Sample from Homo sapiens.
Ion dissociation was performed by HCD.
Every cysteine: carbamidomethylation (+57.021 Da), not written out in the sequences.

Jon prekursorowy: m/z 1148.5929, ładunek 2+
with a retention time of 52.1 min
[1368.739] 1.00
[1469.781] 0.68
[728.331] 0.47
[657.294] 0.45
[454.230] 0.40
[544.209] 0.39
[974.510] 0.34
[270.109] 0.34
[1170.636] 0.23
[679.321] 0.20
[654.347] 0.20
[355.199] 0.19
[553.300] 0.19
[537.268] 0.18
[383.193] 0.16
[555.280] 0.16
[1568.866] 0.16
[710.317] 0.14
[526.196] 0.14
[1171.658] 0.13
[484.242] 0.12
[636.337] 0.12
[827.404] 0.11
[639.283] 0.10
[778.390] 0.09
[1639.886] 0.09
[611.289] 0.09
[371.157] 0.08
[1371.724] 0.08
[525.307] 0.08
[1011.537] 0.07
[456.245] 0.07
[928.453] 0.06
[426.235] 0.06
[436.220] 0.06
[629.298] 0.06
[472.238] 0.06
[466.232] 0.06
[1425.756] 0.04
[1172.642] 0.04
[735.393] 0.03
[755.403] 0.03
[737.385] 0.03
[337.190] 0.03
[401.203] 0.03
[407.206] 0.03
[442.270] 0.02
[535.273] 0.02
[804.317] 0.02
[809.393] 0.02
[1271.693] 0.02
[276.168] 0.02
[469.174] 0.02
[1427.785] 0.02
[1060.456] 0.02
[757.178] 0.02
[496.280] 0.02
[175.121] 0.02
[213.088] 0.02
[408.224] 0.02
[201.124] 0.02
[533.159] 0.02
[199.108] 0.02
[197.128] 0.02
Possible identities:
* [Acetyl]-MTPDGLAVTPTPVPVVGSQMTR - 0.99
PTMs: acetylation on the N-terminus
Formula: C99H166N26O32S2
Theoretical neutral mass: 2295.1603 Da
Mass error: +4.8 ppm
Backbone bonds with an ion: 15 of 21
Species: Homo sapiens
Residues the ladder does not order: M1-T2, P3-G5, P12-V13, P14-V15, G17-S18
Labelled peaks: 175.121 [y1]; 197.128 [internal-PV]; 199.108 [internal-TP]; 201.124 [internal-VT]; 213.088 [internal-PD]; 270.109 [internal-PDG]; 276.168 [y2]; 371.157 [internal-TPDG]; 383.193 [internal-PDGL]; 407.206 [y3]; 454.230 [internal-PDGLA]; 469.174 [b4-H2O]; 526.196 [b5-H2O]; 535.273 [y4]; 544.209 [b5]; 553.300 [internal-PDGLAV]; 629.298 [a6]; 636.337 [y12²⁺]; 639.283 [b6-H2O]; 657.294 [b6]; 679.321 [y6]; 710.317 [b7-H2O]; 728.331 [b7]; 735.393 [y14²⁺]; 778.390 [y7]; 809.393 [b8-H2O]; 827.404 [b8]; 928.453 [b9]; 974.510 [y9]; 1011.537 [y20²⁺]; 1170.636 [y11]; 1271.693 [y12]; 1368.739 [y13]; 1469.781 [y14]; 1568.866 [y15]; 1639.886 [y16]